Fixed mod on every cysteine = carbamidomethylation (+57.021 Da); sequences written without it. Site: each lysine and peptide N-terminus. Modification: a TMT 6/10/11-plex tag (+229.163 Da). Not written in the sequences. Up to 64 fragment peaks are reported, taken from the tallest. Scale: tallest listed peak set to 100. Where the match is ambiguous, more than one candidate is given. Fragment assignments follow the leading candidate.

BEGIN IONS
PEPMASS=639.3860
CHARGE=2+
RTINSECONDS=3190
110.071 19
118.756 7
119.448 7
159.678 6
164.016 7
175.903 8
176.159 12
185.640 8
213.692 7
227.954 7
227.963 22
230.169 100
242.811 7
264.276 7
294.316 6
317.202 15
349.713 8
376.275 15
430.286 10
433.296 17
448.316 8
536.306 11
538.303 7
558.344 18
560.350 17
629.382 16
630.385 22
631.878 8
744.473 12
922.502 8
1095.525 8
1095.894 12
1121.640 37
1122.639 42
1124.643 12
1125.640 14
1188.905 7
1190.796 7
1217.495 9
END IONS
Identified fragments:
376.275  y1 +K
536.306  y2 +C
317.202  b1 +S
430.286  b2 +L
558.344  b3 +Q
629.382  b4 +A
630.385  p-18(2+)
230.169  whole tag
What it could be: {"SLQAICK": "99%"}
Modifications: only the fixed ones; Chemical formula: C50[13C]8H102N12[15N]2O15S; Explained intensity: 36%; Bonds covered: 6 of 6; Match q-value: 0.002; Precursor neutral mass: 1276.757 Da; Order not fixed by the main ion series: none

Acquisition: Origin (species): Drosophila melanogaster. Conditions of this sample: material: embryos; time: 18-24 h after egg laying; extract: anti-HA immunoprecipitation; mixed conditions: BRWD3-HA IP and Oregon-R control IP, 3 replicates each. Digestion protease: trypsin. Mass spectrometer Orbitrap Fusion, fragmentation HCD.